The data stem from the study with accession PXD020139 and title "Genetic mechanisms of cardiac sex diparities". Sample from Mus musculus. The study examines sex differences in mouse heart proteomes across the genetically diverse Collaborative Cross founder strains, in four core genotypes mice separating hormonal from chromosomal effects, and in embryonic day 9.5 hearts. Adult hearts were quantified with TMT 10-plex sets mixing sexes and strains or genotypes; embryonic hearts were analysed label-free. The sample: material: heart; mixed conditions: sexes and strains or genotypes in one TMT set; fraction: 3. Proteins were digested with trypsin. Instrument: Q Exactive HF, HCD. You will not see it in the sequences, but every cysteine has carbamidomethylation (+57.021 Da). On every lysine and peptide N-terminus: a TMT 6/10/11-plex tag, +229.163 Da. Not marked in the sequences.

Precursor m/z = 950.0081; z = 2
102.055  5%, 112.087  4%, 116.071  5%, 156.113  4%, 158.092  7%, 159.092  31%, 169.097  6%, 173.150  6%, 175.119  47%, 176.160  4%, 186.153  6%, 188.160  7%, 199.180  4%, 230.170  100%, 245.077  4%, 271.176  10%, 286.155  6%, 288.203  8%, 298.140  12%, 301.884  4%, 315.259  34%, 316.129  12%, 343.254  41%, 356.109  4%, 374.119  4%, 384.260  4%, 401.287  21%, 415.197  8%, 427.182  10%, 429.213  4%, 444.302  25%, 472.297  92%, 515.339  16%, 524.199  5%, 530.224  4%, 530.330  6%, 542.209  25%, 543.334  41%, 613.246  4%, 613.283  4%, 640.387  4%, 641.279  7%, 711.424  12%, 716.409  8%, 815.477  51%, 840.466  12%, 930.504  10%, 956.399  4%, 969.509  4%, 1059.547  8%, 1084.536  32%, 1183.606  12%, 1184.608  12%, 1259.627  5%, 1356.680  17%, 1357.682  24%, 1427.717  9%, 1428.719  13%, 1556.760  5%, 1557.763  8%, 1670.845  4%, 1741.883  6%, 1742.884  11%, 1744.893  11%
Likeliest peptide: LEAPAEEDVWEILR
Conf.: secure, 99%
Theoretical neutral mass: 1897.9988 Da
Intensity explained: 91%
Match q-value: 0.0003
Protein: Myosin-binding protein C, cardiac-type (Mybpc3, O70468)
Species: Mus musculus
Observed mass: 1898.002 Da
Order not shown by the fragments: none
Fragment ions:
- 102.06: imm. E
- 112.09: imm. R-NH3
- 158.09: y1-NH3
- 159.09: imm. W
- 169.10: internal AP
- 175.12: y1
- 230.17: cleaved tag
- 245.08: internal ED
- 271.18: y2-NH3
- 286.16: internal VW
- 288.20: y2
- 298.14: internal EAP
- 315.26: a1
- 316.13: internal WE
- 343.25: b1
- 356.11: internal EED-H2O
- 374.12: internal EED
- 384.26: y3-NH3
- 401.29: y3
- 415.20: internal VWE
- 427.18: internal PAEE
- 429.21: internal WEI
- 444.30: a2
- 472.30: b2
- 515.34: a3
- 530.22: internal EDVW
- 530.33: y4
- 542.21: internal PAEED
- 543.33: b3
- 640.39: b4
- 641.28: internal PAEEDV
- 711.42: b5
- 716.41: y5
- 815.48: y6
- 840.47: b6
- 930.50: y7
- 969.51: b7
- 1059.55: y8
- 1084.54: b8
- 1183.61: b9
- 1184.61: b9 iso1
- 1259.63: y10
- 1356.68: y11
- 1357.68: y11 iso1
- 1427.72: y12
- 1428.72: y12 iso1
- 1556.76: y13
- 1557.76: y13 iso1